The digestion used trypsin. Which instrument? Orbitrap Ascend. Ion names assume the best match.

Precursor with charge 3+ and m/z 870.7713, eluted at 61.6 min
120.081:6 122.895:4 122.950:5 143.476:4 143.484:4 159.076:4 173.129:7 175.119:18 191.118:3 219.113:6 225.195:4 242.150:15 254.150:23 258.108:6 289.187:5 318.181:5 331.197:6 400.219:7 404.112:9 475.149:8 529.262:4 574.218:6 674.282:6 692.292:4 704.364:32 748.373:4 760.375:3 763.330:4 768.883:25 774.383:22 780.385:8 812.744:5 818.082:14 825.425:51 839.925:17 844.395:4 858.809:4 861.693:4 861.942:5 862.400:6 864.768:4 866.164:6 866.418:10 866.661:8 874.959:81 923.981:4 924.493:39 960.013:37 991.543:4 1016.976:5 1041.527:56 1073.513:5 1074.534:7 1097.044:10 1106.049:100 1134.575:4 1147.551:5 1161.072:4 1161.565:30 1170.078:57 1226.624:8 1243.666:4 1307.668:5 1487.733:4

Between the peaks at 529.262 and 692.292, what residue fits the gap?
For a gap of 163.030, the match is methionine (M) with dioxidation, with residue mass 163.030.

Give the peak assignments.
175.119 y1 +R | 704.364 y12++ | 768.883 y13++ +E | 825.425 y14++ +L | 874.959 y15++ +V | 924.493 y16++ +V | 960.013 y17++ +A | 1041.527 y18++ +M[Dioxidation] | 1106.049 y19++ +E | 1170.078 y20++ +Q | 780.385 y20+++ | 1226.624 y21++ +I | 818.082 y21+++ | 159.076 b2 +AS | 400.219 b4 +IQ | 529.262 b5 +E | 692.292 b6 +M[Dioxidation] | 763.330 b7 +A | 862.400 b8 +V | 748.373 y6-NH3 | 1134.575 y9-NH3 | 760.375 y13-NH3++ | 1097.044 y19-H2O++ | 1161.565 y20-NH3++ | 254.150 b3-H2O | 674.282 b6-H2O | 844.395 b8-H2O | 864.768 p-H2O+++ | 242.150 internal IQ | 258.108 internal QE

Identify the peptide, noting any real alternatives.
1. ASIQEM[Dioxidation]AVVLEGAQC[Carbamidomethyl]IIGYRVDR | 90%